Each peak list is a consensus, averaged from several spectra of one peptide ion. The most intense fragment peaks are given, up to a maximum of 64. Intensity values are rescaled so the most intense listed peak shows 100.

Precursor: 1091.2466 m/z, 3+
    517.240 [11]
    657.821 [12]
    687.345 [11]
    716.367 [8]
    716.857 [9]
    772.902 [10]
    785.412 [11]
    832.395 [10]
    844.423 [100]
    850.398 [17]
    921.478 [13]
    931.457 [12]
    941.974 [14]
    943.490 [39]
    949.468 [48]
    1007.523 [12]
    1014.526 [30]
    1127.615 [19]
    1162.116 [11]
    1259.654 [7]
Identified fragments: 517.240 b5, 687.345 b7, 832.395 b8-H2O, 844.423 y8, 850.398 b8, 921.478 a9, 931.457 b9-H2O, 943.490 y9, 949.468 b9, 1014.526 y10, 1127.615 y11, 1162.116 y24++
Best match: C(+57.02)IGSVGLYVPGGTAVLPSTALMLAVPAQIAGC(+57.02)K
Match probability: 0.90
Alternatives: none in contention
Modifications: carbamidomethylation on C1 and carbamidomethylation on C32 | Molecular formula: C145H243N37O42S3 | Calculated monoisotopic mass: 3270.7178 Da | Matched intensity: 79% | Bond coverage: 8 of 32 | Order not shown by the fragments: C1-V5, G6-L7, P10-M22, P26-K33

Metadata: The sample was taken from Zea mays. Fragmentation method: CID.